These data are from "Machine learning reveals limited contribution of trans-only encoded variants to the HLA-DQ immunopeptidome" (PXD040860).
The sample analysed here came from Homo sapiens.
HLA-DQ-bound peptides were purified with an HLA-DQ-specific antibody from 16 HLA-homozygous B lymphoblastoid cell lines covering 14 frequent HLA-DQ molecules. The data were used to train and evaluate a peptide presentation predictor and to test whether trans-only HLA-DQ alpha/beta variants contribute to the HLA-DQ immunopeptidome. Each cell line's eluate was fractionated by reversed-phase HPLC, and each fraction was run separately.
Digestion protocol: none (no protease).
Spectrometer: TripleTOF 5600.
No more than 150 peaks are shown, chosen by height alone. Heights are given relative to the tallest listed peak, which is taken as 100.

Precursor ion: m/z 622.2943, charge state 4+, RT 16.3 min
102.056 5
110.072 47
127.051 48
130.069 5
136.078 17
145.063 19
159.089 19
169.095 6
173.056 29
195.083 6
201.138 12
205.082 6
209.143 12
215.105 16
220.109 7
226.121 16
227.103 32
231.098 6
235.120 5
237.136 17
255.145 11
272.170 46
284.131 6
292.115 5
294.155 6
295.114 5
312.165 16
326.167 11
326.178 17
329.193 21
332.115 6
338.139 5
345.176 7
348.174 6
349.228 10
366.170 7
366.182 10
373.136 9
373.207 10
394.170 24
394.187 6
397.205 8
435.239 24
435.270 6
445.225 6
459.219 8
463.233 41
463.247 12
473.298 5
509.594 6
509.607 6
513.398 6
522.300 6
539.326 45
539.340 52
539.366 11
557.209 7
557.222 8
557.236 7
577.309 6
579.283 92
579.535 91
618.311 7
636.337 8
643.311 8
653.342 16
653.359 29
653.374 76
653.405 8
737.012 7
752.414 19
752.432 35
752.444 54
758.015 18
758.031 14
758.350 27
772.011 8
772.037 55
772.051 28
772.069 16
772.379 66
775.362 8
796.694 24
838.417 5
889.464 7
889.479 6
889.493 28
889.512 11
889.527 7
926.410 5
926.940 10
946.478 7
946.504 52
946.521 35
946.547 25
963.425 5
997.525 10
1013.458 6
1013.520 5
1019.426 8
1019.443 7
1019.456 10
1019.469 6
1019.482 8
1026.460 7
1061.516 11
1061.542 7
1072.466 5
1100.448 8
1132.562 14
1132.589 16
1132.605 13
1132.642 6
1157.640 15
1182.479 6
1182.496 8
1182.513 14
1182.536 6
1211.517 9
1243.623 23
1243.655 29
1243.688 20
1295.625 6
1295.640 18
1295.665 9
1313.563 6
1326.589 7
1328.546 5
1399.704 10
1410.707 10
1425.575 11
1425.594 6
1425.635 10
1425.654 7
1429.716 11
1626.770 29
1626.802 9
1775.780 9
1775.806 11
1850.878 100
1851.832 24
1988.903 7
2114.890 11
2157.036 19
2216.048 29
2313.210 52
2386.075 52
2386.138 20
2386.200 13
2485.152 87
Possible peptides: {"GDPEVHPQSEDYWGHVNPIGPR": "almost certain"}
Modified residues: none
Formula: C110H156N32O35
Mass error: +2.8 ppm
Share of listed intensity explained: 32%
Backbone bonds with an ion: 13 of 21
Neutral mass: 2485.148 Da
Annotation: 102.056 -> immonium E, 110.072 -> immonium H, 136.078 -> immonium Y, 145.063 -> a2+, 159.089 -> immonium W, 173.056 -> b2+, 255.145 -> y2-NH3+, 272.170 -> y2+, 294.155 -> internal GHV, 312.165 -> y3-NH3+, 329.193 -> y3+, 463.233 -> internal PEVH, 522.300 -> y5-NH3+, 539.326 -> y5+, 557.222 -> internal PQSED, 579.283 -> y20++++, 579.535 -> y20++++ iso1, 636.337 -> y6-NH3+, 653.374 -> y6+, 752.444 -> y7+, 772.037 -> y20+++, 889.493 -> y8+, 946.521 -> y9+, 1132.605 -> y10+, 1295.665 -> y11+, 1410.707 -> y12+, 1626.770 -> y14+, 1988.903 -> y17+